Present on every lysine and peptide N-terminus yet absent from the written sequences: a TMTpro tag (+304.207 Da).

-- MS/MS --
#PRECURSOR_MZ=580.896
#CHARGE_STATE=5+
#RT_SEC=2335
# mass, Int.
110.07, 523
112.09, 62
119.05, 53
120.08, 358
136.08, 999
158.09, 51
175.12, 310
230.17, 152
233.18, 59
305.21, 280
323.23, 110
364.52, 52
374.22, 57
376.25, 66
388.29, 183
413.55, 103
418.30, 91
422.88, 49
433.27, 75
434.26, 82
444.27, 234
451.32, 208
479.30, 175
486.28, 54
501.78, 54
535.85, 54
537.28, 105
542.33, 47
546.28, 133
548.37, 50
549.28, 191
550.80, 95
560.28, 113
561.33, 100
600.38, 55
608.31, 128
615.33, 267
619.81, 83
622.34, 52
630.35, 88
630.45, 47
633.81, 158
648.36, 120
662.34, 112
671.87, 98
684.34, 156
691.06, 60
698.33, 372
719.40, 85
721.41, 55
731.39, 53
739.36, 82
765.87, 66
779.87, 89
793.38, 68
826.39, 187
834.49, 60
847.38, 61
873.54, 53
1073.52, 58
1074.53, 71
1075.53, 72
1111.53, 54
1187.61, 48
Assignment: EDHGRGYFEYIEENKYSR (99%)
Mods: only the fixed ones
Molecular formula: C117[13C]14H192N30[15N]4O40
Monoisotopic mass: 2899.4386 Da
Matched intensity: 50%
Backbone bonds with an ion: 10 of 17
Protein match: Heterogeneous nuclear ribonucleoprotein U (HNRNPU, Q00839)
Position in protein: 251-268
Species: Homo sapiens
Observed mass: 2899.444 Da
Order not shown by the fragments: H3-Y7, N14-S17
What each peak is: Y immonium 136.08, H immonium 110.07, b9++ 698.33, F immonium 120.08, y1 175.12, cleaved tag 305.21, y7++ 615.33, b2 549.28, b8++ 633.81, b7++ 560.28, y8++ 671.87, y6++ 550.80, b10++ 779.87, b1 434.26, R-NH3 immonium 112.09, y5++ 486.28, y1-NH3 158.09, b8+++ 422.88

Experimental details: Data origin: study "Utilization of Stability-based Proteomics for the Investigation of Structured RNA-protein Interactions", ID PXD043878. Sampled organism(s): Homo sapiens. The sample: strain: LNCaP; material: nuclear lysate. Peptides were generated by digestion with trypsin. Fragmentation was carried out by HCD, with Orbitrap Exploris 480 as the instrument.